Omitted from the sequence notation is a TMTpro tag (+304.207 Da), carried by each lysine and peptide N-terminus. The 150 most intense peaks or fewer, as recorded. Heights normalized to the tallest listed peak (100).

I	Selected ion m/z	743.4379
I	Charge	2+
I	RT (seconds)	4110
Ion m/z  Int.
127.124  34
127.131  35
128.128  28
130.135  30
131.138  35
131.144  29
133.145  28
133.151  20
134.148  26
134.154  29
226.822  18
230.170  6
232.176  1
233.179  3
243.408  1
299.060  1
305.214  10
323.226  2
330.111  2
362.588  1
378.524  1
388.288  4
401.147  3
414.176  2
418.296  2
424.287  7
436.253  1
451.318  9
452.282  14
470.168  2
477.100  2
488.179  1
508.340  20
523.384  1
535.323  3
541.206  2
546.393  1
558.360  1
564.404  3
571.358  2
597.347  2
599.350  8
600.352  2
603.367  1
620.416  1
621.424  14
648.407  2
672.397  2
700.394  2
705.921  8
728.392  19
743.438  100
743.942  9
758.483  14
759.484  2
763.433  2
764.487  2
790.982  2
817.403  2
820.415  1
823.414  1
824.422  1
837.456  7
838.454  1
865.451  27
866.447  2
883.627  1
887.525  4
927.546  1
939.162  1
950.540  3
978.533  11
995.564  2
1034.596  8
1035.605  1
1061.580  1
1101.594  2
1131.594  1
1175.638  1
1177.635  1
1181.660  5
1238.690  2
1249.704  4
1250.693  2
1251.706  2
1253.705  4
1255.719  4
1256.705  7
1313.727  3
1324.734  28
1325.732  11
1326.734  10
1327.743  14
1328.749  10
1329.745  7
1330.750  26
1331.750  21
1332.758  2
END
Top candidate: FFEHLKG, almost certain
PTMs: only the fixed ones | Error: -1.6 ppm | Explained intensity: 69% | Bond coverage: 6 of 6 | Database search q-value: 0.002 | Organism: Bdellovibrio bacteriovorus | Neutral mass: 1484.861 Da | Residues whose order the peaks leave open: none
Interpreted peaks: {"127.12": "reporter", "127.13": "reporter", "128.13": "reporter", "130.14": "reporter", "131.14": "reporter", "131.14": "reporter", "133.15": "reporter", "133.15": "reporter", "134.15": "reporter", "134.15": "reporter", "305.21": "whole tag", "414.18": "internal-FEH", "424.29": "a1", "452.28": "b1", "508.34": "y2", "546.39": "internal-LK", "571.36": "a2", "599.35": "b2", "600.35": "b2 iso1", "621.42": "y3", "700.39": "a3", "705.92": "b6 2+", "728.39": "b3", "743.44": "precursor 2+", "743.94": "precursor 2+ iso1", "758.48": "y4", "759.48": "y4 iso1", "837.46": "a4", "838.45": "a4 iso1", "865.45": "b4", "866.45": "b4 iso1", "887.53": "y5", "950.54": "a5", "978.53": "b5", "1034.60": "y6", "1035.61": "y6 iso1"}

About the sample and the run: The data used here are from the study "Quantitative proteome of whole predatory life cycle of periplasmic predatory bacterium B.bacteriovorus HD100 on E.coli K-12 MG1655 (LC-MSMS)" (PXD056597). Taxon: Bdellovibrio bacteriovorus HD100. The sample: strain: HD100 and K-12 MG1655; material: cell pellet; genotype: wild type; medium: Ca/HEPES buffer. The sample was digested using trypsin. Instrument = Orbitrap Fusion Lumos.